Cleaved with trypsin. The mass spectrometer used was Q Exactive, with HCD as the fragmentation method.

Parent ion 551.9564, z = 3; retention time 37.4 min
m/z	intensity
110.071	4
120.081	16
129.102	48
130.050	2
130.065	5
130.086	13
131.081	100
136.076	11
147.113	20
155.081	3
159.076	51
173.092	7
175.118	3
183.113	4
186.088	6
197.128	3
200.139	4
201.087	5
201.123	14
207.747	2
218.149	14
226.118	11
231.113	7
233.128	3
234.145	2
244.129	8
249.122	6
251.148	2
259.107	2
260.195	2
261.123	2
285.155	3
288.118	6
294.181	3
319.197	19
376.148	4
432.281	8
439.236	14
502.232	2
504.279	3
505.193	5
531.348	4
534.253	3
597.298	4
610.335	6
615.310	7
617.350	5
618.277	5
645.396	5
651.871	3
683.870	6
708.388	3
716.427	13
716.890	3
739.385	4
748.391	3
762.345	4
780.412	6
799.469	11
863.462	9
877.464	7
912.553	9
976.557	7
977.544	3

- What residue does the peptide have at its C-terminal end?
  K, that is, lysine.

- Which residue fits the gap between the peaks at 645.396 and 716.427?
  With a residue mass of 71.037, alanine (A) matches the gap of 71.031.

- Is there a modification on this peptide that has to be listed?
  Yes. Modification entry: oxidation on M8.

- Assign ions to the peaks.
  * 147.113 = y1
* 218.149 = y2
* 319.197 = y3
* 432.281 = y4
* 531.348 = y5
* 645.396 = y6
* 716.427 = y7
* 863.462 = y8
* 976.557 = y9
* 610.335 = y11^2+
* 683.870 = y12^2+
* 748.391 = y13^2+
* 159.076 = b2
* 288.118 = b3
* 129.102 = y1-H2O
* 130.086 = y1-NH3
* 200.139 = y2-H2O
* 201.123 = y2-NH3
* 799.469 = y8-CH4SO
* 912.553 = y9-CH4SO
* 651.871 = y12-CH4SO^2+
* 739.385 = y13-H2O^2+
* 131.081 = a2
* 155.081 = int(TA-H2O)
* 173.092 = int(TA)
* 186.088 = int(AN)
* 201.087 = int(AE)
* 244.129 = int(DK)
* 261.123 = int(LM(ox))
* 285.155 = int(ANV)
* 504.279 = int(FDKL)
* 120.081 = immonium F

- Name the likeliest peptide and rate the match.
  SAEFDKLM(ox)ANVLTAK (99%)

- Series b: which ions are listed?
  b2 and b3.